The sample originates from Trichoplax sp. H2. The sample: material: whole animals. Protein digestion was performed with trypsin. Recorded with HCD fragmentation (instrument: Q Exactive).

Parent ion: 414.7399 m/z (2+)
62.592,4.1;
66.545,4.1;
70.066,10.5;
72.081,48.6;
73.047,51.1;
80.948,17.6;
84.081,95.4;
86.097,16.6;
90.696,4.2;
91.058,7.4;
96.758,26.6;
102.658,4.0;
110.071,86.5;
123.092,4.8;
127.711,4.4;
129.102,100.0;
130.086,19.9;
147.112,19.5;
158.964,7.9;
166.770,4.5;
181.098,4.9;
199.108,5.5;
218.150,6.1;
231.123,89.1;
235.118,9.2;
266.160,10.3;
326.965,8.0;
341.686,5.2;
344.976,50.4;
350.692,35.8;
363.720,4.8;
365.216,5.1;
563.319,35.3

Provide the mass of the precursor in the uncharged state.
A neutral mass of 827.465 Da follows from (m/z − 1.00728) × 2.

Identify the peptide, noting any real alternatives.
KHPTFAK [99%]

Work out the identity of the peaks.
y1-H2O: 129.102
Imm-K-NH3: 84.081
Imm-H: 110.071
y6++: 350.692
y5: 563.319
y1-NH3: 130.086
y1: 147.112
Imm-P: 70.066
b2: 266.160
y2: 218.150
b6++: 341.686
y3: 365.216

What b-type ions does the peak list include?
b2 and b6.

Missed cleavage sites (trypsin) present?
1: after K1.

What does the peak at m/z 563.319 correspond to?
m/z 563.319: y5, the last 5 residues (PTFAK), charge 1+.